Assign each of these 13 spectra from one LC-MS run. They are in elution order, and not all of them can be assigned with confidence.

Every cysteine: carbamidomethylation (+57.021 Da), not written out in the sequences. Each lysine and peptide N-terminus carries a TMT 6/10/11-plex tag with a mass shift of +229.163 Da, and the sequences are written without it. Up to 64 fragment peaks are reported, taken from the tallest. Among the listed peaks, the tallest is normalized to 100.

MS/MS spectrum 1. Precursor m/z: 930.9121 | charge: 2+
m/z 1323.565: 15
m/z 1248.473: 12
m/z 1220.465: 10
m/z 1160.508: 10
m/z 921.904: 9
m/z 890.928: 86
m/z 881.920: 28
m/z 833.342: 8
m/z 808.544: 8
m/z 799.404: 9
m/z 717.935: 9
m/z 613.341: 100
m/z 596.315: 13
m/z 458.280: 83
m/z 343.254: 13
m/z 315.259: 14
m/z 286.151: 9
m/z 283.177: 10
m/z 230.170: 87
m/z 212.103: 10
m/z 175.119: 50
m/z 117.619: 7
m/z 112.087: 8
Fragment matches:
ion	m/z
y1 +R	175.119
y6	613.341
y8 +GE	799.404
y12	1160.508
b1 +L	343.254
b2 +D	458.280
b9	1248.473
y2-NH3	286.151
y6-NH3	596.315
a1	315.259
prec-H3PO4(2+)	881.920
prec-H2O(2+)	921.904
int. PGG	212.103
imm(R-NH3)	112.087
cleaved tag	230.170
Best match: LDY(ph)CGGSGEPGGVQR
Confidence: fairly high
Could also be: none
PTMs: phosphorylation on Y3; Calculated monoisotopic mass: 1859.8076 Da; Matched intensity: 75%; Bonds covered: 6 of 14; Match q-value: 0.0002; Protein match: SH2 domain-containing adapter protein B (SHB, Q15464); Location: 112-126; Observed mass: 1859.810 Da

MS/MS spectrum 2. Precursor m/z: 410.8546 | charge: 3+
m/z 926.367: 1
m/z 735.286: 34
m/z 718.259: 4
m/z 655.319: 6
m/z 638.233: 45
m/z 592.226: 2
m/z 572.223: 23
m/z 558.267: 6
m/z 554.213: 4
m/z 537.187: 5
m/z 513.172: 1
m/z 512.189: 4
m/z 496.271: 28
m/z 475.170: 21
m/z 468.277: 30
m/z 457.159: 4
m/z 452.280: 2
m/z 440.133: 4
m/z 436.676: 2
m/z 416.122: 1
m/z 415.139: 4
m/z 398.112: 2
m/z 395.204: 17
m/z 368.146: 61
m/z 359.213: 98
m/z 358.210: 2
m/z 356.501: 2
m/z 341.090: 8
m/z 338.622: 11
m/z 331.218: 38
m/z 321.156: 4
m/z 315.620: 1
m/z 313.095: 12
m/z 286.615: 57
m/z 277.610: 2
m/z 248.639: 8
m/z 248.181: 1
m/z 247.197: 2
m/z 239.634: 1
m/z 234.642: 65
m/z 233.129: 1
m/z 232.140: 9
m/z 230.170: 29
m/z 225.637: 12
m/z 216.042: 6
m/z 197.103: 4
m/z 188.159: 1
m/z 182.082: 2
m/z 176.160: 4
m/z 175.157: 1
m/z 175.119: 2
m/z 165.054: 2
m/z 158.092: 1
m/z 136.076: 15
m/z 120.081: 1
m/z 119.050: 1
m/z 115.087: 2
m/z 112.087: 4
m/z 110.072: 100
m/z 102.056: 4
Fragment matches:
ion	m/z
y1 +Y	182.082
y3 +GR	395.204
y4 +Y(ph)	638.233
y5 +P	735.286
y5(2+)	368.146
y6(2+) +H	436.676
b1 +E	359.213
b2 +H	496.271
b2(2+)	248.639
y2-NH3	321.156
y5-NH3	718.259
b2-H2O(2+)	239.634
a1	331.218
a2	468.277
int. PY(ph)-CO	313.095
int. PY(ph)	341.090
int. PY(ph)G	398.112
int. Y(ph)GR	457.159
int. PY(ph)GR	554.213
imm(E)	102.056
imm(H)	110.072
imm(R-NH3)	112.087
imm(Y)	136.076
imm(Y(ph))	216.042
cleaved tag	230.170
Best match: EHPY(ph)GRY
Confidence: fairly high
Could also be: none
PTMs: phosphorylation on Y4; Calculated monoisotopic mass: 1229.5433 Da; Matched intensity: 68%; Bonds covered: 5 of 6; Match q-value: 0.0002; Observed mass: 1229.542 Da

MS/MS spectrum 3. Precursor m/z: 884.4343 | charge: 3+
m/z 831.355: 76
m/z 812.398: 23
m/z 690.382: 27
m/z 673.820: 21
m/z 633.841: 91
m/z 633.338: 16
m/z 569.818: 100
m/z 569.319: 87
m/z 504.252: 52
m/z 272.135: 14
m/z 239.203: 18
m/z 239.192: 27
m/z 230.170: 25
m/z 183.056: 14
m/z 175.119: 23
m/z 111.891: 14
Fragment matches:
ion	m/z
y1 +R	175.119
y4 +SQN	504.252
y7 +PDD	831.355
b6(2+)	569.319
b7(2+) +E	633.841
b8(2+) +I	690.382
y2-NH3	272.135
cleaved tag	230.170
b6(2+)+i	569.818
Best match: QKGYSDEIY(ph)VVPDDSQNR
Confidence: fairly high
Could also be: none
PTMs: phosphorylation on Y9; Calculated monoisotopic mass: 2650.2682 Da; Matched intensity: 79%; Bonds covered: 6 of 17; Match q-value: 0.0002; Protein match: Rho GTPase-activating protein 5 (ARHGAP5, Q13017); Location: 1101-1118; Observed mass: 2650.281 Da

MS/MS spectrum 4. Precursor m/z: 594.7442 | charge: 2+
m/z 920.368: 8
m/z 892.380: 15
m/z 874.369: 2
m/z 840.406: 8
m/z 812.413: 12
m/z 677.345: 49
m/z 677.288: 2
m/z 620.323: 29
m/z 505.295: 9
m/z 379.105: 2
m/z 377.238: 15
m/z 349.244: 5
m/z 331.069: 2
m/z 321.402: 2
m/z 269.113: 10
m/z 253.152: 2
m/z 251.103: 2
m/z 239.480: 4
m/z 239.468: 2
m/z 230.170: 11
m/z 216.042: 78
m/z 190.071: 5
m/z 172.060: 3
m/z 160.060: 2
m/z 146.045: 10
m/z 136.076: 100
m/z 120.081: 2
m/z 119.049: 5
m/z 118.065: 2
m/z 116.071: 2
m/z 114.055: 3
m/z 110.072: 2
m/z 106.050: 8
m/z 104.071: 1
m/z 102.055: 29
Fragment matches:
ion	m/z
y1 +S	106.050
y2 +Y	269.113
b1 +F	377.238
b2 +Q	505.295
b3 +D	620.323
b4 +G	677.345
b5 +Y(ph)	920.368
y2-H2O	251.103
a1	349.244
a5	892.380
imm(F)	120.081
imm(Y)	136.076
imm(Y(ph))	216.042
cleaved tag	230.170
Best match: FQDGY(ph)YS
Confidence: medium
Could also be: FQDGYY(ph)S - very low
Protein match: ATP-dependent DNA/RNA helicase DHX36 (DHX36, Q9H2U1); Location: 1002-1008; Observed mass: 1187.474 Da

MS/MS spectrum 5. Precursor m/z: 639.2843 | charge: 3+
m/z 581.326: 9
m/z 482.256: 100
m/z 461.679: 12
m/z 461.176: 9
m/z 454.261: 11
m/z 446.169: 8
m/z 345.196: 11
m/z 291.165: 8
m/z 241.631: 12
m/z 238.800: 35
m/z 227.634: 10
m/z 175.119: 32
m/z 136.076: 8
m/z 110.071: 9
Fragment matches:
ion	m/z
y1 +R	175.119
y7(2+)	461.176
b1 +D	345.196
b2 +H	482.256
b2(2+)	241.631
b3 +V	581.326
b3(2+)	291.165
a2	454.261
imm(H)	110.071
imm(Y)	136.076
Best match: DHVVEGEPY(ph)AGYDR
Confidence: low
Could also be: DHVVEGEPYAGY(ph)DR - very low
Protein match: Glycosaminoglycan xylosylkinase (FAM20B, O75063); Location: 130-143; Observed mass: 1914.831 Da

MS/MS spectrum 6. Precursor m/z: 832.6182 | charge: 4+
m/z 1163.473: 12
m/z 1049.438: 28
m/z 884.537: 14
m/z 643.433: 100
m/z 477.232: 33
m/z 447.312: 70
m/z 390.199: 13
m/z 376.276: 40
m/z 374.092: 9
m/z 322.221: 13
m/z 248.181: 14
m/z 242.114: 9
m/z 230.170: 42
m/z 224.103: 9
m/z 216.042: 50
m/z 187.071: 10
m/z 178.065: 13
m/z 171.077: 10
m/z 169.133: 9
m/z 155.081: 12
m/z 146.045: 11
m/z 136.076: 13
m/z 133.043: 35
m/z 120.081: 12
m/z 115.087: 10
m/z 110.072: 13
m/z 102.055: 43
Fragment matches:
ion	m/z
y1 +K	376.276
y2 +A	447.312
y4 +PV	643.433
y4(2+)	322.221
y7 +PGS	884.537
b1 +C	390.199
b2 +S	477.232
b8	1049.438
b10 +GG	1163.473
int. PG	155.081
int. EG	187.071
int. PSG-H2O	224.103
int. PSG	242.114
imm(E)	102.055
imm(C(cam))	133.043
imm(Y)	136.076
imm(Y(ph))	216.042
cleaved tag	230.170
Best match: CSPSGDSEGGEY(ph)CSILDCCPGSPVAK
Confidence: medium
Could also be: CSPSGDSEGGEYCS(ph)ILDCCPGSPVAK - very low
Protein match: Inactive tyrosine-protein kinase PRAG1 (PRAG1, Q86YV5); Location: 242-267; Observed mass: 3326.444 Da

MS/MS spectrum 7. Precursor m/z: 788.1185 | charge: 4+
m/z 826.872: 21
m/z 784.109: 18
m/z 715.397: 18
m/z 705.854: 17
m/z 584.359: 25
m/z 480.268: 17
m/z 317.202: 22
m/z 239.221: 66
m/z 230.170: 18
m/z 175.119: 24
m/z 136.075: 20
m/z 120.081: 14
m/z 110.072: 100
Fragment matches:
ion	m/z
y1 +R	175.119
y4 +PHA	480.268
y13(2+)	826.872
b1 +S	317.202
b4 +PGL	584.359
b5 +M	715.397
imm(H)	110.072
imm(Y)	136.075
cleaved tag	230.170
Best match: SPGLMSEDSNLHY(ph)ADIQVCSRPHAR
Confidence: medium
Could also be: SPGLMSEDSNLHYADIQVCS(ph)RPHAR - very low
Protein match: Uncharacterized protein C11orf52 (C11orf52, Q96A22); Location: 66-90; Observed mass: 3148.445 Da

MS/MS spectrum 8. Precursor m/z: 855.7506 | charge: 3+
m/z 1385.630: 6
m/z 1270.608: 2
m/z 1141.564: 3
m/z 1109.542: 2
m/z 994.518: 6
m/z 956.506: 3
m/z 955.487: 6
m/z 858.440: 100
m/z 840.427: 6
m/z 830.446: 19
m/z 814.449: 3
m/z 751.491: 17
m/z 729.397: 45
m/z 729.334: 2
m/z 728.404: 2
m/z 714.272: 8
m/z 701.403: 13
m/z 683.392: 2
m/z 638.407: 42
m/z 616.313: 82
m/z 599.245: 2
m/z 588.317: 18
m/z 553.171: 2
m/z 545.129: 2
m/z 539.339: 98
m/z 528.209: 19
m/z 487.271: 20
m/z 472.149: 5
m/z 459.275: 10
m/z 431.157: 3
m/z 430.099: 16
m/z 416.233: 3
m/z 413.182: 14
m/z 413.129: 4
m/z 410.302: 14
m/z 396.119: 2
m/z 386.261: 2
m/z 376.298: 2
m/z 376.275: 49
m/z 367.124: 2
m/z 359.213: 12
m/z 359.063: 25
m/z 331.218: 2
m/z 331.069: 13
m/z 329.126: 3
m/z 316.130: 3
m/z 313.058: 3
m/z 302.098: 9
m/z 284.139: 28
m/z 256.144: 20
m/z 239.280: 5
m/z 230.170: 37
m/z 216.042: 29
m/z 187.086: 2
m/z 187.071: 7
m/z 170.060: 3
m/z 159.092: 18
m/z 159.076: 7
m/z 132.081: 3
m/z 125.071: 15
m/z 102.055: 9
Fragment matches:
ion	m/z
y1 +K	376.275
y2 +Y	539.339
y3 +V	638.407
y4 +L	751.491
y5 +Y(ph)	994.518
y6 +D	1109.542
b1 +E	359.213
b2 +G	416.233
b3 +A	487.271
b4 +E	616.313
b5 +I	729.397
b6 +E	858.440
b7 +P	955.487
b8 +W	1141.564
b9 +E	1270.608
b10 +D	1385.630
b6-H2O	840.427
a1	331.218
a3	459.275
a4	588.317
a5	701.403
a6	830.446
int. DA-CO	159.076
int. DA	187.071
int. PW-CO	256.144
int. PW	284.139
int. DAD	302.098
int. WE	316.130
int. DY(ph)-CO	331.069
int. DY(ph)	359.063
int. EPW	413.182
int. ADY(ph)	430.099
int. WED	431.157
int. DY(ph)L	472.149
int. PWED	528.209
int. DADY(ph)	545.129
int. PWEDA	599.245
int. PWEDAD	714.272
imm(E)	102.055
imm(W)	159.092
imm(Y(ph))	216.042
cleaved tag	230.170
Best match: EGAEIEPWEDADY(ph)LVYK
Confidence: high
Could also be: none
PTMs: phosphorylation on Y13; Calculated monoisotopic mass: 2564.2129 Da; Matched intensity: 92%; Bonds covered: 16 of 16; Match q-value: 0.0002; Protein match: USP6 N-terminal-like protein (USP6NL, Q92738); Location: 27-43; Observed mass: 2564.230 Da

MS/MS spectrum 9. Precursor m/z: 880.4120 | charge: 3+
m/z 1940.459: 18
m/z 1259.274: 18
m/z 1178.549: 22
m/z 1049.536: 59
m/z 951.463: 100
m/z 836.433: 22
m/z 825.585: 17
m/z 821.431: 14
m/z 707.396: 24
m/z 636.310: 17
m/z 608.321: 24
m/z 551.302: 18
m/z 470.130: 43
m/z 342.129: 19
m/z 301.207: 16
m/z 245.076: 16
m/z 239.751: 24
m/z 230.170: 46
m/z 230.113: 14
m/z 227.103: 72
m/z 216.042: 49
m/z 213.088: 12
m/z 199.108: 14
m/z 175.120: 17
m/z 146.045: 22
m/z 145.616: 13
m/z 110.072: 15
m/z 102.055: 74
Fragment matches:
ion	m/z
y1 +R	175.120
y5	636.310
y9	1049.536
b1 +A	301.207
b3 +SY	551.302
b4 +G	608.321
b5 +V	707.396
b6 +E	836.433
b7 +D	951.463
int. EDP	342.129
int. PEY(ph)	470.130
imm(E)	102.055
imm(Y(ph))	216.042
cleaved tag	230.170
Best match: ASYGVEDPEY(ph)AVTQLAQTTMR
Confidence: fairly high
Could also be: none
PTMs: phosphorylation on Y10; Calculated monoisotopic mass: 2638.2189 Da; Matched intensity: 64%; Bonds covered: 9 of 20; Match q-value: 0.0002; Protein match: Stomatin-like protein 2, mitochondrial (STOML2, Q9UJZ1); Location: 115-135; Observed mass: 2638.214 Da

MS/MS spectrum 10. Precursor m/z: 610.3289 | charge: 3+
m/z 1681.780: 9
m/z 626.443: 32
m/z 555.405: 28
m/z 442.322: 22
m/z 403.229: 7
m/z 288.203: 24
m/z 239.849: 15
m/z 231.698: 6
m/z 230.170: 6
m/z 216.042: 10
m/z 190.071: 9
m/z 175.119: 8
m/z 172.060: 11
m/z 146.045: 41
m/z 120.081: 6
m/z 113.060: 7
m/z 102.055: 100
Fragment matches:
ion	m/z
y1 +R	175.119
y2 +L	288.203
y3 +D	403.229
b2 +VL	442.322
b3 +L	555.405
b4 +A	626.443
imm(E)	102.055
imm(Y(ph))	216.042
cleaved tag	230.170
Best match: VLLAVSEEY(ph)LDLR
Confidence: medium
Could also be: VLLAVS(ph)EEYLDLR - very low
Protein match: Fibroblast growth factor receptor 4 (FGFR4, P22455); Location: 746-758; Observed mass: 1827.965 Da

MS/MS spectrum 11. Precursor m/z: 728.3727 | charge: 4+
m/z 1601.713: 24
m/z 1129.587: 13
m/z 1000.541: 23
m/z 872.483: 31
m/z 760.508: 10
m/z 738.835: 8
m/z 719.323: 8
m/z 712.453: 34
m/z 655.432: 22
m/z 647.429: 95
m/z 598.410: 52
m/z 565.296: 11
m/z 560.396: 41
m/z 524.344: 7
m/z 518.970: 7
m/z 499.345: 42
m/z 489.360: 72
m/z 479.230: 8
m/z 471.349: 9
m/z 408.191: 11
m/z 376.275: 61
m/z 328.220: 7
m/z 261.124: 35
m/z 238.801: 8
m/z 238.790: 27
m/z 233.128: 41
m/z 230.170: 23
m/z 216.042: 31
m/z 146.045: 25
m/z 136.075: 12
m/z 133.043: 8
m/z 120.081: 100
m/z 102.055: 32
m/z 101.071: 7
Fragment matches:
ion	m/z
y1 +K	376.275
y2 +L	489.360
y3 +A	560.396
y4 +S	647.429
y5 +I	760.508
b3 +IGV	499.345
b4 +V	598.410
b5 +G	655.432
b6 +G	712.453
b7 +C	872.483
b8 +Q	1000.541
b9 +E	1129.587
b13	1601.713
a3	471.349
int. PY-CO	233.128
int. PY	261.124
int. PYF	408.191
int. APYF	479.230
imm(Q)	101.071
imm(E)	102.055
imm(F)	120.081
imm(C(cam))	133.043
imm(Y)	136.075
imm(Y(ph))	216.042
cleaved tag	230.170
Best match: IGVVGGCQEY(ph)TGAPYFAAISALK
Confidence: medium
Could also be: IGVVGGCQEYTGAPY(ph)FAAISALK - very low; IGVVGGCQEYT(ph)GAPYFAAISALK - very low
Protein match: ATP-dependent (S)-NAD(P)H-hydrate dehydratase (NAXD, Q8IW45); Location: 76-98; Observed mass: 2909.462 Da

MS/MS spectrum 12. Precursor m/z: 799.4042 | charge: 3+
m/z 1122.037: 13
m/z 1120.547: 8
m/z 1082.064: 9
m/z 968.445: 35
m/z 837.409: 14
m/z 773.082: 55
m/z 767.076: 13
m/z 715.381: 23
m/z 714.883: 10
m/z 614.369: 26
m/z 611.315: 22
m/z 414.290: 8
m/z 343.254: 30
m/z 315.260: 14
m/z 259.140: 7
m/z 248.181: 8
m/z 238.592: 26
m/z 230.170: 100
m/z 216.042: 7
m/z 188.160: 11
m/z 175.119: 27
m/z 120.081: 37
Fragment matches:
ion	m/z
y1 +R	175.119
y5	611.315
y7 +PE	837.409
y8 +M	968.445
b1 +L	343.254
b2 +A	414.290
b4 +AE	614.369
b8(2+)	714.883
y2-NH3	259.140
a1	315.260
imm(F)	120.081
imm(Y(ph))	216.042
cleaved tag	230.170
Best match: LAAEVY(ph)KDMPETSFTR
Confidence: fairly high
Could also be: none
PTMs: phosphorylation on Y6; Calculated monoisotopic mass: 2395.1900 Da; Matched intensity: 67%; Bonds covered: 7 of 15; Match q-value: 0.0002; Protein match: Afadin (AFDN, P55196); Location: 198-213; Observed mass: 2395.191 Da

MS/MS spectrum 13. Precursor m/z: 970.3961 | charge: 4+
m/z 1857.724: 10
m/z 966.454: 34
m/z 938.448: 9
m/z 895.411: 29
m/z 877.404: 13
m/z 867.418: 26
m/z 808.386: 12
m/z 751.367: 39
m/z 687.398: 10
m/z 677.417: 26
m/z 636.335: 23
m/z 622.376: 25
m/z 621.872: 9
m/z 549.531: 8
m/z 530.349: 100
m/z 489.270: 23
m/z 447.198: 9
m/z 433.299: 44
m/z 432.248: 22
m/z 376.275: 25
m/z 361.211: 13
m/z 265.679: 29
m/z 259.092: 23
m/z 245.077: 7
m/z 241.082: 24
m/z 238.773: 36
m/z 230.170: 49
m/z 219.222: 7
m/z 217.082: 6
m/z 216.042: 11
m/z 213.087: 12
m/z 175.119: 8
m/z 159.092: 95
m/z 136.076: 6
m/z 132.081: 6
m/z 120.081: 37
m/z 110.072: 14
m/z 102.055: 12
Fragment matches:
ion	m/z
y1 +K	376.275
y2 +G	433.299
y3 +P	530.349
y3(2+)	265.679
y4 +F	677.417
b1 +M	361.211
b2 +A	432.248
b3 +G	489.270
b4 +F	636.335
b5 +D	751.367
b6 +G	808.386
b7 +S	895.411
b8 +A	966.454
b7-H2O	877.404
a7	867.418
int. PD	213.087
int. DE-CO	217.082
int. EE-H2O	241.082
int. DE	245.077
int. EE	259.092
int. PPDH	447.198
imm(E)	102.055
imm(H)	110.072
imm(F)	120.081
imm(Y)	136.076
imm(W)	159.092
imm(Y(ph))	216.042
cleaved tag	230.170
Best match: MAGFDGSAWDEEEEEPPDHQY(ph)Y(ph)NDFPGK
Confidence: fairly high
Could also be: none
PTMs: phosphorylation on Y21 and phosphorylation on Y22; Calculated monoisotopic mass: 3877.5574 Da; Matched intensity: 86%; Bonds covered: 12 of 27; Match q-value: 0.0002; Protein match: SHC-transforming protein 1 (SHC1, P29353); Location: 329-356; Observed mass: 3877.555 Da

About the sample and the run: Biological source: Homo sapiens. Experimental condition: material: epithelial cells; health: HER2-positive breast cancer; extract: phosphotyrosine immunoprecipitation and IMAC phosphopeptide enrichment. The digest was prepared with trypsin. Which instrument and fragmentation? Q Exactive and HCD.